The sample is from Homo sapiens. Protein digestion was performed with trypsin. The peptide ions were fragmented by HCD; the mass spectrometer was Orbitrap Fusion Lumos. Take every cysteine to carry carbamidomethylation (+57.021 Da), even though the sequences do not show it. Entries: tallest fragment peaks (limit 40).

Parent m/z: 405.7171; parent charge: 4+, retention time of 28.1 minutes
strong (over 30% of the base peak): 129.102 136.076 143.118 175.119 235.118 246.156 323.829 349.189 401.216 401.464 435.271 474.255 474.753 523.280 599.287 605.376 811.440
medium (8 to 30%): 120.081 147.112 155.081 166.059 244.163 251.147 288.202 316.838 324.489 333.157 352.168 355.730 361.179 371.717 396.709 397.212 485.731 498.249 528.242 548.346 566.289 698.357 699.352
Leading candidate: QASGRPHGSHGLFLR (confidence 99%)
Elemental formula: C70H110N26O19 | Theoretical neutral mass: 1618.8441 Da | Share of listed intensity explained: 30% | Backbone bonds with an ion: 6 of 14 | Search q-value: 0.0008 | From protein: GPI-anchor transamidase component GPAA1 (GPAA1, O43292) | Species: Homo sapiens | Precursor neutral mass: 1618.839 Da | Residues whose order the peaks leave open: Q1-A2, S3-S9, G11-L12
Peaks accounted for:
120.081: immonium F
175.119: y1
288.202: y2
371.717: y6++
401.216: p-H2O++++
401.464: p-NH3++++
435.271: y3
474.255: y13+++
528.242: b11-NH3++
605.376: y5
Probably mixed in: GIPHLVTHDAR, charge 3, m/z 405.89; its peaks: y2 246.156, y3 361.179, y5 599.287, y6 698.357, y7 811.440